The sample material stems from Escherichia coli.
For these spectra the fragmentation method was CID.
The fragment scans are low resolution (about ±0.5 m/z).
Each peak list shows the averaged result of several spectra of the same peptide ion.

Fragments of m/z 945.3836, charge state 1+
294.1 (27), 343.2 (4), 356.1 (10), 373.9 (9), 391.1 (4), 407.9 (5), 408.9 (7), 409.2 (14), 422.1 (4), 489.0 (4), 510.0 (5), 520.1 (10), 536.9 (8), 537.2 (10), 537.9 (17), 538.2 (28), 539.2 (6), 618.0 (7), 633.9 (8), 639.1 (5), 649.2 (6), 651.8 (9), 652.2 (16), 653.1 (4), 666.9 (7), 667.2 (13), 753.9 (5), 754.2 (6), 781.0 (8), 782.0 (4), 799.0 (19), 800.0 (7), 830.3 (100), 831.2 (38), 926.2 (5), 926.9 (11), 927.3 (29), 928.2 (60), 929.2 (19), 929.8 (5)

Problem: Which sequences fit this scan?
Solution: DYEEDFK - confident, 99%

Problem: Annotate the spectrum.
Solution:
294.1 → y2
409.2 → y3
520.1 → y4-H2O
537.2 → b4
538.2 → y4
539.2 → y4 13C
652.2 → b5
653.1 → b5 13C
667.2 → y5
781.0 → b6-H2O
782.0 → b6-H2O 13C
799.0 → b6
800.0 → b6 13C
830.3 → y6
831.2 → y6 13C
927.3 → precursor-H2O
928.2 → precursor-NH3

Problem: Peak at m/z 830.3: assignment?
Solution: What appears at m/z 830.3 is y6, namely the last 6 residues (YEEDFK), charge 1+.

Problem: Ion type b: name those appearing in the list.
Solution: b4, b5 and b6.